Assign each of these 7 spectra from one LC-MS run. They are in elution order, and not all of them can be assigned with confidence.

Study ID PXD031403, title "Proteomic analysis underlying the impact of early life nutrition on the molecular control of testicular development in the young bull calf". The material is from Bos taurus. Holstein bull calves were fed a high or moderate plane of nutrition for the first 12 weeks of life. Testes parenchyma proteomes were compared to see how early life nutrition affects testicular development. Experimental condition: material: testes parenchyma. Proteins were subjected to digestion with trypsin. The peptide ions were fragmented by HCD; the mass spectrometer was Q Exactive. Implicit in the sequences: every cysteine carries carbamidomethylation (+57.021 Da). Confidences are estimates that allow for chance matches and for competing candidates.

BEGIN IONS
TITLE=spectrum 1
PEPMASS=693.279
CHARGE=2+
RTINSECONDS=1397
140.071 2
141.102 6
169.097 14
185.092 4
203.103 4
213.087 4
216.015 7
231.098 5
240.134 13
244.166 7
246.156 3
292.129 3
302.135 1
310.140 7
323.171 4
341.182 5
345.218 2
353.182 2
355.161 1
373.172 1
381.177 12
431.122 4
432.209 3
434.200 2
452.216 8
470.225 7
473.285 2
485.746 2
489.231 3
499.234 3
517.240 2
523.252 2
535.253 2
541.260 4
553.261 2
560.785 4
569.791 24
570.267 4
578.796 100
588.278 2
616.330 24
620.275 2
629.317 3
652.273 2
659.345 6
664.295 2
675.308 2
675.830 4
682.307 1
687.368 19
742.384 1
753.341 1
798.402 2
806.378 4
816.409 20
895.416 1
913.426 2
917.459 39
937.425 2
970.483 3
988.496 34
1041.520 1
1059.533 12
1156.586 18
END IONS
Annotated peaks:
  246.16 y2
  345.22 y3
  431.12 b4-H2O
  473.29 y4
  659.35 y6
  742.38 y7-CH4SO
  806.38 y7
  937.43 y8
Suggested sequence: EGDM(ox)MM(ox)GEQVAR
Estimated probability: 85%
Not ruled out: none
Explained intensity: 5%
Bonds covered: 6 of 11
Source protein: Prostaglandin reductase 1 (PTGR1, Q3SZJ4)
Neutral mass: 1384.543 Da
Order taken from the database: E1-M4, G7-E8, A11-R12
Probably co-isolated: ETPAATEAPSSTPK, charge 2, m/z 693.84; its peaks: b2 231.10, y2 244.17, b5 470.23, y6 616.33, y7 687.37, y8 816.41, y9 917.46, y10 988.50, y11 1059.53, y12 1156.59

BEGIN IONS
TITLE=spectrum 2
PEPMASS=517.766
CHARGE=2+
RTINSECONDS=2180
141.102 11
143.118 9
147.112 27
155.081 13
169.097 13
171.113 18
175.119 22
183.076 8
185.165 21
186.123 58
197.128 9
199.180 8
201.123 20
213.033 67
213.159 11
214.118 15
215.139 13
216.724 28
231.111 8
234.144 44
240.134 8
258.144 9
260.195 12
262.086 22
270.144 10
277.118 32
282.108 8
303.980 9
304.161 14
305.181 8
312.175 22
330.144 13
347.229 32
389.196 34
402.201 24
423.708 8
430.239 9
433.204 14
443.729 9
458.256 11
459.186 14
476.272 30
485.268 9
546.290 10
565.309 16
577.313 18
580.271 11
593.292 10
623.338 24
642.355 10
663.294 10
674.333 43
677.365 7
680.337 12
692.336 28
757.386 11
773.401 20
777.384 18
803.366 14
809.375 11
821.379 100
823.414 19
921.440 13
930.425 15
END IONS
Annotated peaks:
  143.12 a2
  171.11 b2
  175.12 y1
  240.13 b3-H2O
  258.14 b3
  389.20 y6++
  423.71 y7-H2O++
  565.31 y4
  680.34 y5
  777.38 y6
  921.44 y8
Suggested sequence: LGSPDYINR
Estimated probability: 90%
Not ruled out: none
Explained intensity: 14%
Bonds covered: 6 of 8
Source protein: 6-phosphofructo-2-kinase/fructose-2,6-biphosphatase 4 (PFKFB4, A0AAA9TI21)
Neutral mass: 1033.517 Da
Order taken from the database: Y6-N8

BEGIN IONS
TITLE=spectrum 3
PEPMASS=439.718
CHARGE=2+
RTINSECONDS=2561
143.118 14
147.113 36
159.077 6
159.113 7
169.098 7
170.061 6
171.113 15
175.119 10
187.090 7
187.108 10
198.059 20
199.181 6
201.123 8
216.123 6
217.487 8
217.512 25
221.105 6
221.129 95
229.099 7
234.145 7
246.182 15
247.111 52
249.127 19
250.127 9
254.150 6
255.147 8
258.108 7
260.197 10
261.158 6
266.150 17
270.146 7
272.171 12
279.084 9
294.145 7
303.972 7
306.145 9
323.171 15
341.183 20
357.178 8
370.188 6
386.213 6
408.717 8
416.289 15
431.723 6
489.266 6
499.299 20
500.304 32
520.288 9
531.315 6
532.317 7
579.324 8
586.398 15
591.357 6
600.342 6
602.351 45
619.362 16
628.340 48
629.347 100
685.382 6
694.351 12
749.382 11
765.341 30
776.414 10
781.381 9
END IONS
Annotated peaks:
  143.12 a2
  147.11 y1
  171.11 b2
  234.15 y2
  765.34 y7
Suggested sequence: LGMDDLSK
Estimated probability: 90%
Not ruled out: none
Explained intensity: 10%
Bonds covered: 4 of 7
Source protein: PDS5 cohesin associated factor B (PDS5B, F1N7G8)
Neutral mass: 877.421 Da
Order taken from the database: M3-L6

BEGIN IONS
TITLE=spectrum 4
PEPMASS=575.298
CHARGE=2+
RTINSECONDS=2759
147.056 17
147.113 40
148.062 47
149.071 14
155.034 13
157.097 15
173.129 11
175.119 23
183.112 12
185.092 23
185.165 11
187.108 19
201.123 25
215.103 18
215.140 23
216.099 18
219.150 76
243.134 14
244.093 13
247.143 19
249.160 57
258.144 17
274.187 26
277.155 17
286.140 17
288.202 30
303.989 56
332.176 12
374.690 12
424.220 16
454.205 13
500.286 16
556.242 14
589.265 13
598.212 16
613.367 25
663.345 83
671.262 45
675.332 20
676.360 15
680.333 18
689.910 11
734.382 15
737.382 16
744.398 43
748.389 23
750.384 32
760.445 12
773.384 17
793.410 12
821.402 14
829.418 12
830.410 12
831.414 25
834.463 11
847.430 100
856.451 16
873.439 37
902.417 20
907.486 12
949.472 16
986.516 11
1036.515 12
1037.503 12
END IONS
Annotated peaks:
  173.13 a2
  175.12 y1
  183.11 b2-H2O
  201.12 b2
  288.20 y2
  332.18 y5++
  500.29 y4
  663.35 y5
  734.38 y6
  830.41 y7-H2O
  949.47 y8
Suggested sequence: LSTNAYPDLR
Estimated probability: 99%
Not ruled out: none
Explained intensity: 17%
Bonds covered: 6 of 9
Source protein: Vitamin K-dependent protein S (PROS1, P07224)
Neutral mass: 1148.581 Da
Order taken from the database: L1-S2, T3-N4, P7-D8

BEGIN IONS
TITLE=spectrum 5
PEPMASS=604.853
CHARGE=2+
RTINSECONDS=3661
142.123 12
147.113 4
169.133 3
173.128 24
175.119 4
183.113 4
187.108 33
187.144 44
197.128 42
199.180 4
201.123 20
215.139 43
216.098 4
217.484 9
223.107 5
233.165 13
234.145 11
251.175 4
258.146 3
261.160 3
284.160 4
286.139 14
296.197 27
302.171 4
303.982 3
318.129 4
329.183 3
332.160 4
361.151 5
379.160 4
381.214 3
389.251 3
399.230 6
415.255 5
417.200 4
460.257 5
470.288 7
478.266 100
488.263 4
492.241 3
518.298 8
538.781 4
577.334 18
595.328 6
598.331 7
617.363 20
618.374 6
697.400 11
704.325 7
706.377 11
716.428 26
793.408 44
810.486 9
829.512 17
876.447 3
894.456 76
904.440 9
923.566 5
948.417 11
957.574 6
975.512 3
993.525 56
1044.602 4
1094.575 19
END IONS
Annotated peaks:
  147.11 y1
  201.12 y2-NH3
  258.15 a3
  286.14 b3
  381.21 b4-H2O
  399.23 b4
  598.33 y6
  697.40 y7
  810.49 y8
  923.57 y9
Suggested sequence: DGLLIVGVHSAK
Estimated probability: 90%
Not ruled out: none
Explained intensity: 9%
Bonds covered: 5 of 11
Source protein: NHL repeat-containing protein 2 (NHLRC2, A4IF69)
Neutral mass: 1207.691 Da
Order taken from the database: D1-L3, G7-A11
Probably co-isolated: YSQLVVETIR, charge 2, m/z 604.34; its peaks: y1 175.12, b3 379.16, y3 389.25, y5 617.36, y6 716.43, y7 829.51, y8 957.57, y9 1044.60

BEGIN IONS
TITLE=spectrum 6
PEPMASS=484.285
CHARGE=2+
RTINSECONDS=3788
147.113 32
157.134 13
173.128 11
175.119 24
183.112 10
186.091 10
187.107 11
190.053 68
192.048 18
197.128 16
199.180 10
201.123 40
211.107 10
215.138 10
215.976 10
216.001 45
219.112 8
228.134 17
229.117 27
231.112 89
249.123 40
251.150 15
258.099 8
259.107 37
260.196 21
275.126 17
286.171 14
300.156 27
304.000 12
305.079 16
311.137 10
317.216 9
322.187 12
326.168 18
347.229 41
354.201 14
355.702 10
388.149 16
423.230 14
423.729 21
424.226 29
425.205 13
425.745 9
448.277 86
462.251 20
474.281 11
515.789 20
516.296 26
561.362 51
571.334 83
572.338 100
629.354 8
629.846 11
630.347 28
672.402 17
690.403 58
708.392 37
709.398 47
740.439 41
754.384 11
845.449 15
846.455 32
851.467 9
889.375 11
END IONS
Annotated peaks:
  147.11 y1
  201.12 y2-NH3
  211.11 b2-NH3
  228.13 b2
  317.22 y3
  740.44 y6
  851.47 y7-NH3
Suggested sequence: VQYFLVAK
Estimated probability: 75%
Not ruled out: none
Neutral mass: 966.555 Da

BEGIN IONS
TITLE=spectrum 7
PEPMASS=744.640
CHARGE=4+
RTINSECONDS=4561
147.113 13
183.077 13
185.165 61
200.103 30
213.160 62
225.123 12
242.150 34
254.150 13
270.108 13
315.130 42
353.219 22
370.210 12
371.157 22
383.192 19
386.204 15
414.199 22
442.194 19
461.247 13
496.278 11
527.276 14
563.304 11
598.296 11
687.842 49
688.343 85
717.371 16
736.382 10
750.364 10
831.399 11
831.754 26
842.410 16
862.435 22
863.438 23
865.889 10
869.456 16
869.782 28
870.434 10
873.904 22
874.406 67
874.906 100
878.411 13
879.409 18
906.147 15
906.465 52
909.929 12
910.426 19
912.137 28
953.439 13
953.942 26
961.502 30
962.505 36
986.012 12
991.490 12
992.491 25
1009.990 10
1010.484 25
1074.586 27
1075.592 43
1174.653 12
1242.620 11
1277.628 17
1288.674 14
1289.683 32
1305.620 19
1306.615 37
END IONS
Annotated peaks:
  225.12 b2-NH3
  242.15 b2
  370.21 b3
  461.25 y4
  831.75 y23+++
  869.46 y24+++
  912.14 y25+++
  986.01 y18++
Suggested sequence: LQQLGEAHQAQTEALRQELAEAVASQR
Estimated probability: 60%
Not ruled out: none
Neutral mass: 2974.531 Da